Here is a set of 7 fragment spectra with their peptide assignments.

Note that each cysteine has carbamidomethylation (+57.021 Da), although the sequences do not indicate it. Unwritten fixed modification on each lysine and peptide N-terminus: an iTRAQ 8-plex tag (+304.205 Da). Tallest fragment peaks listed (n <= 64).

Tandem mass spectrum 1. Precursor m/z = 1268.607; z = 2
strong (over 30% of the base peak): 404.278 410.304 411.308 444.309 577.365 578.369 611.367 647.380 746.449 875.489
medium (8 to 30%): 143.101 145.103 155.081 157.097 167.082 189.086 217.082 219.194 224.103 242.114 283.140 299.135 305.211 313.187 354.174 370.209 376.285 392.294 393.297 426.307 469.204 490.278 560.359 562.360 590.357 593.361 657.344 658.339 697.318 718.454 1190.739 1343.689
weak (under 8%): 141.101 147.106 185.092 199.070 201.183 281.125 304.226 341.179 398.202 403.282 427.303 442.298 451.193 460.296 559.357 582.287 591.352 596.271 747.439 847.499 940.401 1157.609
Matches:
  VWGVEPGQADLDGEGPSGVSEF 0.90
Fragment ions:
ion	m/z
b1	404.278
b2	590.357
b3	647.380
b4	746.449
b5	875.489
b8	1157.609
b10	1343.689
a1	376.285
a2	562.360
a4	718.454
a5	847.499
internal-GPS-H2O	224.103
internal-GPS	242.114
internal-PGQ	283.140
internal-GPSG	299.135
internal-PSGV	341.179
internal-PGQA	354.174
internal-PGQAD	469.204
internal-PGQADL	582.287
whole tag	305.211

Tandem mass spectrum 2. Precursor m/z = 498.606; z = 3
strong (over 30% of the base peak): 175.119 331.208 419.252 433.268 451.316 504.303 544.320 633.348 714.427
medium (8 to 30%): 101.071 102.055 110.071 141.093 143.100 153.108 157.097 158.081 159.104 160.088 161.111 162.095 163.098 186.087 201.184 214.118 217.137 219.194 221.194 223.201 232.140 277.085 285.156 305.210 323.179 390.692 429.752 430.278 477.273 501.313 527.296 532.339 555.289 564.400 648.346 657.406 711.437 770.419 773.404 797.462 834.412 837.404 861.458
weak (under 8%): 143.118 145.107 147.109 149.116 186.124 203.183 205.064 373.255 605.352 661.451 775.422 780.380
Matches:
  NLQDAM[+15.9949]QVVR 0.90
Fragment ions:
ion	m/z
y1	175.119
y3	373.255
y4	501.313
y5	648.346
y7	834.412
b1	419.252
b2	532.339
b4	775.422
y7-CH4SO	770.419
precursor-CH4SO 3+	477.273
imm(Q)	101.071
whole tag	305.210

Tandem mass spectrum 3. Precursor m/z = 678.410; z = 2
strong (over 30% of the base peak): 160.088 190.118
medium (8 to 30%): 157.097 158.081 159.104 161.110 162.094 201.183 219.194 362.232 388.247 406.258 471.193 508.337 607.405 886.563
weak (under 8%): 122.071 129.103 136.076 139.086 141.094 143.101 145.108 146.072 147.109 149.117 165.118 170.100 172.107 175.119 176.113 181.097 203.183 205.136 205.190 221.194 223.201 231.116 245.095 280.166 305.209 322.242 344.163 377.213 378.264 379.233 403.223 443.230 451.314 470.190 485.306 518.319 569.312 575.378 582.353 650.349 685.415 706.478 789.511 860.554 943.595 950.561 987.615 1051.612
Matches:
  TPM[+15.9949]VVGK 0.90
Fragment ions:
ion	m/z
y1	451.314
y2	508.337
y3	607.405
y4	706.478
y6	950.561
b1	406.258
b3	650.349
y5-CH4SO	789.511
y6-CH4SO	886.563
b4-CH4SO	685.415
a1	378.264
whole tag	305.209

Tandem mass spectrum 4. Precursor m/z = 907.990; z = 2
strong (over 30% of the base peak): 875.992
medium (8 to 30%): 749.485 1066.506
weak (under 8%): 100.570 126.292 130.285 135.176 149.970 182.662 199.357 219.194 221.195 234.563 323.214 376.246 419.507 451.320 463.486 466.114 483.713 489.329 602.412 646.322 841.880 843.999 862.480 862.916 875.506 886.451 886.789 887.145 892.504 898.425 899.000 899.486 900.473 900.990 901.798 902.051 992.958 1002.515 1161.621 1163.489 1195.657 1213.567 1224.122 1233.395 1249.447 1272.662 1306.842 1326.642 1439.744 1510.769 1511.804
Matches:
  AILFPVTSVGM[+15.9949]GM[+15.9949]R 0.90
Fragment ions:
ion	m/z
y10	1066.506
y11	1213.567
y12	1326.642
y13	1439.744
b1	376.246
b2	489.329
b3	602.412
b4	749.485
precursor-CH4SO 2+	875.992
precursor-H2O 2+	899.000
precursor-NH3 2+	899.486

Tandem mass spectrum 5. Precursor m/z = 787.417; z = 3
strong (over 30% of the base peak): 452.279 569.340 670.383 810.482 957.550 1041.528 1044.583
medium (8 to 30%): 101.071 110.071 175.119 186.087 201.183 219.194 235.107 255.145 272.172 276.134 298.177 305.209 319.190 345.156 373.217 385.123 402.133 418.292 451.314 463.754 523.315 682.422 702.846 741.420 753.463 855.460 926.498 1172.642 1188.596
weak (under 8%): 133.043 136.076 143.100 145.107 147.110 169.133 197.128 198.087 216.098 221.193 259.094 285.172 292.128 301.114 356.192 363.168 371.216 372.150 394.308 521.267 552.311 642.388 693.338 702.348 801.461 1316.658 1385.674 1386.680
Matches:
  FAFANADFQSFGALPVTPR 0.99
Fragment ions:
ion	m/z
y1	175.119
y2	272.172
y3	373.217
y5	569.340
y5 2+	285.172
y6	682.422
y7	753.463
y8	810.482
y9	957.550
y10	1044.583
y11	1172.642
b1	452.279
b2	523.315
b3	670.383
b4	741.420
b5	855.460
b6	926.498
b7	1041.528
b8	1188.596
b9	1316.658
y2-NH3	255.145
y3-NH3	356.192
y5-NH3	552.311
b10-H2O	1385.674
b10-NH3	1386.680
a3	642.388
internal-PV-CO	169.133
internal-AN	186.087
internal-PV	197.128
internal-QS-H2O	198.087
internal-QS	216.098
internal-SF	235.107
internal-FQ	276.134
internal-SFG	292.128
internal-PVT	298.177
internal-NAD	301.114
internal-FQS-H2O	345.156
internal-FQS	363.168
internal-ANAD	372.150
imm(Q)	101.071
whole tag	305.209

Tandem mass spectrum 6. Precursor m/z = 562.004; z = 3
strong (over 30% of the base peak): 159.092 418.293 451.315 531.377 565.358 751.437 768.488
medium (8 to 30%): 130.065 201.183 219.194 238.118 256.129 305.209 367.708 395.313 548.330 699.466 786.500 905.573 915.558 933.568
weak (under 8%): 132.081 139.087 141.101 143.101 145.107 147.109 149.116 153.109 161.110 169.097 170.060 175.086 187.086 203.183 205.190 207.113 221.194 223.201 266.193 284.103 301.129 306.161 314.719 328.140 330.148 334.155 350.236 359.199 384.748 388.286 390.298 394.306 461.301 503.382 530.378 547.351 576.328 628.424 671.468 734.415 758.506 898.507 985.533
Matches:
  ILPASFWNK 0.99
Fragment ions:
ion	m/z
y1	451.315
y2	565.358
y3	751.437
y4	898.507
y5	985.533
b1	418.293
b2	531.377
b3	628.424
b4	699.466
b5	786.500
b6	933.568
y2-H2O	547.351
y2-NH3	548.330
y3-NH3	734.415
y3-NH3 2+	367.708
b5-H2O	768.488
b6-H2O	915.558
a1	390.298
a2	503.382
a4	671.468
a5	758.506
a6	905.573
internal-PA-CO	141.101
internal-PA	169.097
internal-PAS-H2O	238.118
internal-PAS	256.129
internal-WN	301.129
internal-FW	334.155
imm(W)	159.092
whole tag	305.209

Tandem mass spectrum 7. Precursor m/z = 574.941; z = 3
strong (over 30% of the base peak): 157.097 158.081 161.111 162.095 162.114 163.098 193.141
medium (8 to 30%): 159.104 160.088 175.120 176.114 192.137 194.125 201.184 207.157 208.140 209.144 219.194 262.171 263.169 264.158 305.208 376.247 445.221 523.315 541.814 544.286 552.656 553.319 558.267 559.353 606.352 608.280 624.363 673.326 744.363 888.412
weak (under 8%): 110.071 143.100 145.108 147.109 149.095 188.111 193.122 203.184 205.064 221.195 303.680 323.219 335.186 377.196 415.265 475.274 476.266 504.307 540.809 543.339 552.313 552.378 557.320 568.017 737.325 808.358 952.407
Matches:
  AFTM[+15.9949]GSAESQAM[+15.9949]R 0.90
Fragment ions:
ion	m/z
y1	175.120
y5	608.280
y6	737.325
y7	808.358
y9	952.407
b1	376.247
b2	523.315
b3	624.363
y6-CH4SO	673.326
y7-CH4SO	744.363
y9-CH4SO	888.412
b3-H2O	606.352

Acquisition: The sample was obtained from Phaeodactylum tricornutum. The proteins underwent trypsin digestion. The mass spectrometer used for acquisition was LTQ Orbitrap Velos.